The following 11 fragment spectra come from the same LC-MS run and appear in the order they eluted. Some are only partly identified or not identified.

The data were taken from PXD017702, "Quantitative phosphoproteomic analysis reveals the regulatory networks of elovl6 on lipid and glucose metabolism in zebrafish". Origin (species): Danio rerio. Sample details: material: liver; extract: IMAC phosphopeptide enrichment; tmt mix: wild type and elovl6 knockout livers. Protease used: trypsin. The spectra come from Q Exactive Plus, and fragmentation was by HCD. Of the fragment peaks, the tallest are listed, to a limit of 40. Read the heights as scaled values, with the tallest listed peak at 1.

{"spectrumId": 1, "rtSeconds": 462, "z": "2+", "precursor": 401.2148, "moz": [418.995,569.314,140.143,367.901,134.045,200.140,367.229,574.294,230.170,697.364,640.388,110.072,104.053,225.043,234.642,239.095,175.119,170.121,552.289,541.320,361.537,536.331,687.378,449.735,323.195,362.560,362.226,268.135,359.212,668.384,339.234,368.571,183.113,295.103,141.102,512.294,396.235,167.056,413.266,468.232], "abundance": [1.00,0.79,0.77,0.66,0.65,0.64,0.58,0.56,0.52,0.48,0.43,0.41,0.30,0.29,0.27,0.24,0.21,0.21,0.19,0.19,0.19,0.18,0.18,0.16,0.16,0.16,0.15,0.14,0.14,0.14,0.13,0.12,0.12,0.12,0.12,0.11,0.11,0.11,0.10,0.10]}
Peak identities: no assignments
Interpretation: unidentified

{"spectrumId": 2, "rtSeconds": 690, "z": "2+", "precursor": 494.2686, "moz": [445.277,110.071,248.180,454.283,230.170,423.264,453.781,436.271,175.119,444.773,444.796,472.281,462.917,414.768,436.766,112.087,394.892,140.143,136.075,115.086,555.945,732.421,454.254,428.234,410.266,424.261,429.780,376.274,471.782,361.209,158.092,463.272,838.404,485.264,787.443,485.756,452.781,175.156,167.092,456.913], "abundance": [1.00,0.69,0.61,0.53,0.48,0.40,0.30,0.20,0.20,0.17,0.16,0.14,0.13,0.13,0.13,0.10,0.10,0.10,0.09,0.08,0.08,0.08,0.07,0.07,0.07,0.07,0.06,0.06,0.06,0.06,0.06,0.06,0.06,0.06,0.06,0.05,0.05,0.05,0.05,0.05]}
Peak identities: no assignments
Interpretation: no peptide assigned

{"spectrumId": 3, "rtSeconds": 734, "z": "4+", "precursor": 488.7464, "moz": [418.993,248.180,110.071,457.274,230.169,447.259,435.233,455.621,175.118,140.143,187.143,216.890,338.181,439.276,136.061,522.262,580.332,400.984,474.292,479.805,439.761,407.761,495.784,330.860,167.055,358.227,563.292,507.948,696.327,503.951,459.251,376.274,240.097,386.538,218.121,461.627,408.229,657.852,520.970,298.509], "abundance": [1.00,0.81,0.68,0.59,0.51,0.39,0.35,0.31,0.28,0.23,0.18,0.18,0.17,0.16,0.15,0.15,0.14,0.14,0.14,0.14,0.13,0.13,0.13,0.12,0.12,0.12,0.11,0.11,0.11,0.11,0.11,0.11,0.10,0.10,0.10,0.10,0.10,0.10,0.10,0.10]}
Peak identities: {"y1": 175.118, "y2": 338.181, "y3": 435.233, "y3++": 218.121, "y4": 522.262, "y6": 696.327, "b6-H3PO4++": 447.259, "b7-H3PO4++": 495.784, "imm H": 110.071, "tag ion": 230.169}
Interpretation: [TMT6plex]-LTSRHS[Phospho]PPASSSPYR
Probability correct: 0.70
Alternatives: [TMT6plex]-LTS[Phospho]RHSPPASSSPYR [0.10]; [TMT6plex]-LT[Phospho]SRHSPPASSSPYR [0.05]
The doubt is over which residue is modified.

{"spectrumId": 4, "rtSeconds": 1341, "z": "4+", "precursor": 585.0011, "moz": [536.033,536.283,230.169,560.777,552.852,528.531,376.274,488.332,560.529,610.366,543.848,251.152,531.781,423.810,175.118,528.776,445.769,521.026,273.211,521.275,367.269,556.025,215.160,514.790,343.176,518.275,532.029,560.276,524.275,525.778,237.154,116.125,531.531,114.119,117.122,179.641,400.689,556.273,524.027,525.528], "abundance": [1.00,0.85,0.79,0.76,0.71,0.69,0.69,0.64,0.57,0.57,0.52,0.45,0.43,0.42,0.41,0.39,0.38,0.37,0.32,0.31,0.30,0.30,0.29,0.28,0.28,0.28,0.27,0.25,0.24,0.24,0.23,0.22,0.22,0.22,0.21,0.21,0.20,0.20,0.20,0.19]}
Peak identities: no assignments
Interpretation: unknown

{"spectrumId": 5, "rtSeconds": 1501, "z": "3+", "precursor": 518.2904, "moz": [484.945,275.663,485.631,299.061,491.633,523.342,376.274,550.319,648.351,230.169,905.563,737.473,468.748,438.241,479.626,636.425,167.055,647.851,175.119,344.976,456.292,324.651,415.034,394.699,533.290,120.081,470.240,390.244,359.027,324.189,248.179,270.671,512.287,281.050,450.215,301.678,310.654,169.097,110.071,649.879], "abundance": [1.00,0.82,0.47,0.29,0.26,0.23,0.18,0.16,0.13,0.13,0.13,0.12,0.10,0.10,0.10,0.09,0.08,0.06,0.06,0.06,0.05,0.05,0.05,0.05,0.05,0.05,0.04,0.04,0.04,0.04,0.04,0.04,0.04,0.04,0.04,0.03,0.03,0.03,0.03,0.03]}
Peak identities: no assignments
Interpretation: no peptide assigned

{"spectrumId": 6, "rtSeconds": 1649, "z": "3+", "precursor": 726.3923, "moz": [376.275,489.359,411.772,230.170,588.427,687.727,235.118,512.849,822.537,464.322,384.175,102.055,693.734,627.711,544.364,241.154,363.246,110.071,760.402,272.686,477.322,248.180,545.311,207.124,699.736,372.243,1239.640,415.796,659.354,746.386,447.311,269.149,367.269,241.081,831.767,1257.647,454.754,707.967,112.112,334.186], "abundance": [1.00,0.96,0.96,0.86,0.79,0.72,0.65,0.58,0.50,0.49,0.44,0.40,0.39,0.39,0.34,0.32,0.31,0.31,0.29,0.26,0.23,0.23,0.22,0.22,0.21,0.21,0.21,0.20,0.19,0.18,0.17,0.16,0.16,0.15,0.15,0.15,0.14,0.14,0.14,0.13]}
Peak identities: {"y1": 376.275, "y2": 489.359, "y3": 588.427, "y4++": 363.246, "y5": 822.537, "y5++": 411.772, "y13+++": 627.711, "b10-H3PO4": 1257.647, "b12-H3PO4++": 746.386, "a1": 102.055, "precursor-H3PO4+++": 693.734, "int PH-CO": 207.124, "int PH": 235.118, "int PHV": 334.186, "imm H": 110.071, "tag ion": 230.170}
Interpretation: [Acetyl]-SS[Phospho]PTK[TMT6plex]ATTTEPHVIK[TMT6plex]
Probability correct: 0.65
Alternatives: [Acetyl]-S[Phospho]SPTK[TMT6plex]ATTTEPHVIK[TMT6plex] [0.15]
The doubt is over which residue is modified.

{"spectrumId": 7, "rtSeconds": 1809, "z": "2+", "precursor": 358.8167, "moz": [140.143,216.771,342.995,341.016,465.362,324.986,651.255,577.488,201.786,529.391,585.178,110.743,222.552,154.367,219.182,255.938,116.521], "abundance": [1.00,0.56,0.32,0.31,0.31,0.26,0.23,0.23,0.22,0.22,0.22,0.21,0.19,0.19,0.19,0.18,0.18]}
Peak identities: no assignments
Interpretation: unknown

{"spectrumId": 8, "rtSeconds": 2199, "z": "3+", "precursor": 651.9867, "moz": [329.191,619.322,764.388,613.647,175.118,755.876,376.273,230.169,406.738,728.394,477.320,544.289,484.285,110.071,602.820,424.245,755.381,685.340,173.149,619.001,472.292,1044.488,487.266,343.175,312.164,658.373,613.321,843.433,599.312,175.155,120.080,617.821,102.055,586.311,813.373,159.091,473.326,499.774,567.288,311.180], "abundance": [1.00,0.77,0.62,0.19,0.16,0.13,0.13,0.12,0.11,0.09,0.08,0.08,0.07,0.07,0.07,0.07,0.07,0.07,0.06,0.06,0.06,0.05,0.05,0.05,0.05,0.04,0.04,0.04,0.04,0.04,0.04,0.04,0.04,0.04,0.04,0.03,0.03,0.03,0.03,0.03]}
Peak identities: {"y1": 175.118, "y3": 329.191, "y7++": 406.738, "y10++": 586.311, "b11++": 813.373, "y3-H2O": 311.180, "y3-NH3": 312.164, "b4-H3PO4": 685.340, "b4-H3PO4++": 343.175, "b7-H3PO4": 1044.488, "b11-H3PO4++": 764.388, "precursor-H3PO4+++": 619.322, "int DLVR": 484.285, "tag ion": 230.169}
Interpretation: [TMT6plex]-S[Phospho]RDDLMDLVRDPGR
Probability correct: 0.85
Alternatives: none
Precursor mass error: +2.1 ppm; Cleavages seen: 4 of 13

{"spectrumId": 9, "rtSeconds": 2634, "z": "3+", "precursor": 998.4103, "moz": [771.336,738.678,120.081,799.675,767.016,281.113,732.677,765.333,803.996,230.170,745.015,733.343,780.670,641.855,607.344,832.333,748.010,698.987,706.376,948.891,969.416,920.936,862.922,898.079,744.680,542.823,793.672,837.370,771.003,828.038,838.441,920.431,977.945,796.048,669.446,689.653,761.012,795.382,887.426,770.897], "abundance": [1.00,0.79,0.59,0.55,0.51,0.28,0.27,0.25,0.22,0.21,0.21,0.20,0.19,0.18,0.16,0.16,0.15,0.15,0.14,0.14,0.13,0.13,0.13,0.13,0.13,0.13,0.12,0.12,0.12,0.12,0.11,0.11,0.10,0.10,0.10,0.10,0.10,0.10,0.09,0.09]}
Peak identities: no assignments
Interpretation: unidentified

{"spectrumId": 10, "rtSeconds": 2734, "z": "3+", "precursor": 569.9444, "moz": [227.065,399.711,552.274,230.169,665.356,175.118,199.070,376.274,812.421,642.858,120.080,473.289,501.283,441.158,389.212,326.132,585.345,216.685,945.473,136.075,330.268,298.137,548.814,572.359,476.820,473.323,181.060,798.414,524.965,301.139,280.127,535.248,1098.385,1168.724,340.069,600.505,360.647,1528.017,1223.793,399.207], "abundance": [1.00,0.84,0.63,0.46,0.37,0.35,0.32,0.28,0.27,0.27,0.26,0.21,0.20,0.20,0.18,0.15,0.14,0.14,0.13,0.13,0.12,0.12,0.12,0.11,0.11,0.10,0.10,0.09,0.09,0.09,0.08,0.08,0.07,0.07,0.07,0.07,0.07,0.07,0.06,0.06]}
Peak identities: {"y1": 175.118, "y3": 389.212, "y4": 552.274, "y5": 665.356, "y6": 812.421, "y7++": 585.345, "y8++": 642.858, "y4-NH3": 535.248, "b2-H3PO4": 227.065, "b3-H3PO4": 326.132, "b4-H3PO4": 441.158, "b5-H3PO4": 798.414, "b5-H3PO4++": 399.711, "int DK[TMT6plex]": 473.289, "int VDK[TMT6plex]": 572.359, "imm F": 120.080, "imm Y": 136.075, "tag ion": 230.169}
Interpretation: [Acetyl]-S[Phospho]DVDK[TMT6plex]FLYVDR
Probability correct: 0.99
Alternatives: none
Precursor mass error: -0.3 ppm; Cleavages seen: 7 of 10

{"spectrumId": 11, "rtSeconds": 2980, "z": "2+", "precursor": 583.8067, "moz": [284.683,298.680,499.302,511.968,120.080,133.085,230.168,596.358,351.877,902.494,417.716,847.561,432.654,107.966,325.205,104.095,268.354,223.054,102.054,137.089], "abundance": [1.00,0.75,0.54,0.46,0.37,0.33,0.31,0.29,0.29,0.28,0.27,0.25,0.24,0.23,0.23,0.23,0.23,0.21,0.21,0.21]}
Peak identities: no assignments
Interpretation: not identified